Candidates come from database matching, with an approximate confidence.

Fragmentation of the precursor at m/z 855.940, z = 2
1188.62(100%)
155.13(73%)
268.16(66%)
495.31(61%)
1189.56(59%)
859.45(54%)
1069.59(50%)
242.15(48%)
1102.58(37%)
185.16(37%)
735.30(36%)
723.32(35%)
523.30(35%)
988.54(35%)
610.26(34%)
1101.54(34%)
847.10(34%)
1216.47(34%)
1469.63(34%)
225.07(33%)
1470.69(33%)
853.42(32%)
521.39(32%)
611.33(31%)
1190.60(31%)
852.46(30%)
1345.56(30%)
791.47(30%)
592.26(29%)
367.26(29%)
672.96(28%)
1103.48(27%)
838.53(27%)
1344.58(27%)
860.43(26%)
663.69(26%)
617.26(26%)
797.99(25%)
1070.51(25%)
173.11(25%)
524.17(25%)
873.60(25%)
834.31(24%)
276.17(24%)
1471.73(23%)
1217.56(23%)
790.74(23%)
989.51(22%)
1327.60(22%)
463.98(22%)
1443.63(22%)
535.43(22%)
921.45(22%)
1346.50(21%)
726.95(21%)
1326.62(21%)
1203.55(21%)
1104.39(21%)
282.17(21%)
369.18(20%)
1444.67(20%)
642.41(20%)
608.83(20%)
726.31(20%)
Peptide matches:
1) IQSGHSLEGC(cam)FQVIK(+8) (0.99)
Mods: carbamidomethylation on C10 and a heavy SILAC label on K15
Formula: C68[13C]6H119N19[15N]2O23S
Theoretical neutral mass: 1709.8650 Da
Matched intensity: 66%
Taxon: Homo sapiens
Residues whose order the peaks leave open: I1-Q2, S3-H5, G9-C10
Interpreted peaks:
m/z 155.13: y1
m/z 225.07: b2-NH3
m/z 242.15: b2
m/z 268.16: y2
m/z 367.26: y3
m/z 369.18: b4-NH3
m/z 495.31: y4
m/z 523.30: b5
m/z 535.43: b10 2+
m/z 592.26: b6-H2O
m/z 608.83: b11 2+
m/z 610.26: b6
m/z 642.41: y5
m/z 672.96: b12 2+
m/z 723.32: b7
m/z 726.31: y13-H2O 2+
m/z 735.30: y13 2+
m/z 834.31: b8-H2O
m/z 847.10: precursor-H2O 2+
m/z 852.46: b8
m/z 859.45: y7
m/z 860.43: y7 13C
m/z 988.54: y8
m/z 989.51: y8 13C
m/z 1069.59: b10
m/z 1070.51: b10 13C
m/z 1101.54: y9
m/z 1188.62: y10
m/z 1189.56: y10 13C
m/z 1216.47: b11
m/z 1217.56: b11 13C
m/z 1326.62: b12-H2O
m/z 1327.60: b12-NH3
m/z 1344.58: b12
m/z 1443.63: b13
m/z 1444.67: b13 13C
m/z 1469.63: y13
m/z 1470.69: y13 13C

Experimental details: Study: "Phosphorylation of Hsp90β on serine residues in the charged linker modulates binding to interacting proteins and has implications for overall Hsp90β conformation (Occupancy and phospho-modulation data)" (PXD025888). Species sampled: Homo sapiens. Source instrument: Orbitrap Fusion. MS2 resolution: low (0.5 m/z tolerance).